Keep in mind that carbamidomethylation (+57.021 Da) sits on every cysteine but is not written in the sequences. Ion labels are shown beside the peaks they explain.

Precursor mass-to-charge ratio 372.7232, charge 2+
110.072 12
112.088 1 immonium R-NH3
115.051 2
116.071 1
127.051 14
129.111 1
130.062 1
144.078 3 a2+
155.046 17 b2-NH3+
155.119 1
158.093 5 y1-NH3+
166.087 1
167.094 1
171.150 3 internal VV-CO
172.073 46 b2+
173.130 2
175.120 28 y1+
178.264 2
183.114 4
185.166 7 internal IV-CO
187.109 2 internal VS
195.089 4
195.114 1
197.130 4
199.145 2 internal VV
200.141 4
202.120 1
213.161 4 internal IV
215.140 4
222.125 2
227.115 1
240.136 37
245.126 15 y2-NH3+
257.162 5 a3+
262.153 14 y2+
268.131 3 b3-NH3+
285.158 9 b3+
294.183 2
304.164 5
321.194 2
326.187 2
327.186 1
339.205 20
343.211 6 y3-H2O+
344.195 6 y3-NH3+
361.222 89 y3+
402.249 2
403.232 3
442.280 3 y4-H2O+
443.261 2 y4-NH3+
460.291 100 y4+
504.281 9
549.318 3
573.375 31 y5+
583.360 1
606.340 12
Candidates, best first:
1. GNIVVSR 99%
Formula: C31H57N11O10
Precursor error: +3.8 ppm
Matched intensity: 71%
Backbone bonds with an ion: 5 of 6
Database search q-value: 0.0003
Source protein: 30S ribosomal protein S1 (rpsA, Q2KE13)
Protein positions: 170-176
Organism: Rhizobium etli
Order taken from the database: G1-N2

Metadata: Sample organism: Rhizobium etli CFN 42. Sample conditions: strain: CFN42; material: bacteroids from root nodules; setting: symbiosis with Phaseolus vulgaris; time: 18 days post-inoculation. Proteins were cut into peptides with trypsin. Data were collected with HCD fragmentation on LTQ.